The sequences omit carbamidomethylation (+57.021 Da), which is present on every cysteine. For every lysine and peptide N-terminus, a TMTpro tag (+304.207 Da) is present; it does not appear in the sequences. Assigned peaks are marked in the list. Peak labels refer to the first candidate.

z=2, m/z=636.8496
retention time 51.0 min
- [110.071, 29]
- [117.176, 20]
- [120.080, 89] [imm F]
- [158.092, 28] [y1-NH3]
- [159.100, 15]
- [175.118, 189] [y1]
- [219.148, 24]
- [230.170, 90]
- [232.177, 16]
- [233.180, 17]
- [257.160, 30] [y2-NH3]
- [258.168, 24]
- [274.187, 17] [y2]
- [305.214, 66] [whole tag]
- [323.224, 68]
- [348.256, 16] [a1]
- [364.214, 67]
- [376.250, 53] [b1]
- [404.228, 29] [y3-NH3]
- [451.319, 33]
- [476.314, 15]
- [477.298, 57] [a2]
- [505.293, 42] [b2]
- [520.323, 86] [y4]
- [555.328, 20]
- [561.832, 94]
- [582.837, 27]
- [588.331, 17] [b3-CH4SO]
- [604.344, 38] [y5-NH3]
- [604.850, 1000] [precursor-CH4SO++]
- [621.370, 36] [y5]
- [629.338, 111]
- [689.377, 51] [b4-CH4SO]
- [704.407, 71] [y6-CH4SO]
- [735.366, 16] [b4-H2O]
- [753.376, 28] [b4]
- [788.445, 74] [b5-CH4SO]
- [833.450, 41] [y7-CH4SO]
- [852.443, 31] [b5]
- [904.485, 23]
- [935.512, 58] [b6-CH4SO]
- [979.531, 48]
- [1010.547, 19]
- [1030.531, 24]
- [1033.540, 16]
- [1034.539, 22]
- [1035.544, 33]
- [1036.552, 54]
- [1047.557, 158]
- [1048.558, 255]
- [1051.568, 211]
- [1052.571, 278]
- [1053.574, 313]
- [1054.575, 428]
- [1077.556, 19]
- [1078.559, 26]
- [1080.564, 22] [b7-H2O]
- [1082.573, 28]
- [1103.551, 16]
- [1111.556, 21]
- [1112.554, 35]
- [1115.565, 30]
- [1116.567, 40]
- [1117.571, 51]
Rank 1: AEM[Oxidation]TVFVR - 99%
Modified residues: oxidation on M3 | Elemental formula: C50[13C]7H94N12[15N]2O16S | Error: -1.7 ppm | Explained intensity: 44% | Bonds covered: 7 of 7 | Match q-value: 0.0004 | Protein: Heme-binding protein 2 (HEBP2, Q9Y5Z4) | Precursor neutral mass: 1271.685 Da | Order not shown by the fragments: none

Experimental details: Organism(s): Homo sapiens. Enzymatic digestion was performed using trypsin. MS2 spectra: HCD, acquired on Orbitrap Exploris 480.